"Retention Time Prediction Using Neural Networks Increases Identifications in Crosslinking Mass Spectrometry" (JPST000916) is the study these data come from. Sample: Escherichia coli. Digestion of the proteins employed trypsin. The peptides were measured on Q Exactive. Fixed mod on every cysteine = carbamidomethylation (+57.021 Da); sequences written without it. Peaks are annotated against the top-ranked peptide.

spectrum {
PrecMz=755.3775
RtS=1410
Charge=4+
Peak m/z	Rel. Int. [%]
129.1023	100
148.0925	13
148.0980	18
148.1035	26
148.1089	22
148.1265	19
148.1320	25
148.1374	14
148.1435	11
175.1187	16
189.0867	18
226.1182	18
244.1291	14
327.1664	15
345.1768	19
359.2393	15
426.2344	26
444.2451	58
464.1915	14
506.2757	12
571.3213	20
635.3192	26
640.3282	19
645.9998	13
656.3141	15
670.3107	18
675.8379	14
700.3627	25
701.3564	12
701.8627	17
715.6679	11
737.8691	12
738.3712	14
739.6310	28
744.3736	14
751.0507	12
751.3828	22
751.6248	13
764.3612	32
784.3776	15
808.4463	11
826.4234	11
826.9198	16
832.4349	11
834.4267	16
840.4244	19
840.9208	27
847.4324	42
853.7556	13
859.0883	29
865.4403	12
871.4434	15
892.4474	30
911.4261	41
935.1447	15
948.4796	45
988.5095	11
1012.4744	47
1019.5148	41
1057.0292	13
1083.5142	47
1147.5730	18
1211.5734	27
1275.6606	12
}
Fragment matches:
- 175.12: y1
- 359.24: y3
- 506.28: y4
- 635.32: y5
- 764.36: y6
- 911.43: y7
- 1012.47: y8
- 1083.51: y9
- 1211.57: y10
- 859.09: y22^3
- 701.36: y24^4
- 345.18: b3
- 444.25: b4
- 670.31: b11^2
- 840.42: b15^2
- 646.00: b17^3
- 571.32: y5-64
- 700.36: y6-64
- 847.43: y7-64
- 948.48: y8-64
- 1019.51: y9-64
- 1147.57: y10-64
- 1275.66: y11-64
- 327.17: b3-18
- 426.23: b4-18
- 189.09: a2
- 464.19: internal YYH
- 840.92: b15^2 iso1
Assignment: TDKVYYHHTGHIGGIKQATFEEM[+15.9949]IAR (confidence 0.99)
PTMs: oxidation on M23 | Molecular formula: C134H204N38O40S | Error: -0.3 ppm | Intensity explained: 53% | Bonds covered: 14 of 25 | Taxon: Escherichia coli